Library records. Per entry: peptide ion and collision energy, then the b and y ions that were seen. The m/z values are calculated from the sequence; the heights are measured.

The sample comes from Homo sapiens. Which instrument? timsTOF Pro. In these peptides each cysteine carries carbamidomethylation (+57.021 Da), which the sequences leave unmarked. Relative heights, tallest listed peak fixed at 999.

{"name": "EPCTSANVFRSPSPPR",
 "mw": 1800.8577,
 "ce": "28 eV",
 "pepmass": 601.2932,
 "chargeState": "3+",
 "ions": {"398.725": [999, "y7 2+"], "472.259": [725, "y8 2+"], "521.793": [769, "y9 2+"], "717.328": [575, "b13 2+"], "760.293": [725, "b7"], "796.442": [787, "y7"], "814.380": [97, "b15 2+"], "859.361": [601, "b8"], "943.511": [221, "y8"], "1006.430": [654, "b9"]}}

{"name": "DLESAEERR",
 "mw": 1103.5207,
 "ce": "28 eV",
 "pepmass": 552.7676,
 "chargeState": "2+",
 "ions": {"229.118": [377, "b2"], "331.220": [627, "y2"], "358.161": [999, "b3"], "460.263": [251, "y3"], "516.230": [216, "b5"], "645.273": [457, "b6"], "660.342": [371, "y5"], "747.374": [296, "y6"], "876.417": [316, "y7"], "930.416": [311, "b8"]}}

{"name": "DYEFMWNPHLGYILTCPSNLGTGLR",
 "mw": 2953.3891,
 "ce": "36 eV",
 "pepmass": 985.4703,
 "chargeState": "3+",
 "ions": {"408.140": [532, "b3"], "457.756": [870, "y9 2+"], "503.294": [575, "y5"], "555.209": [453, "b4"], "686.249": [568, "b5"], "730.421": [180, "y7"], "833.872": [65, "b13 2+"], "872.328": [410, "b6"], "890.414": [144, "b14 2+"], "914.505": [417, "y9"], "940.937": [999, "b15 2+"], "985.020": [862, "y18 2+"], "986.371": [273, "b7"], "1020.953": [273, "b16 2+"], "1042.041": [639, "y19 2+"], "1074.536": [144, "y10"], "1112.995": [941, "b18 2+"], "1135.081": [618, "y20 2+"], "1175.584": [712, "y11"], "1200.601": [359, "y21 2+"], "1226.559": [410, "b20 2+"], "1274.135": [697, "y22 2+"]}}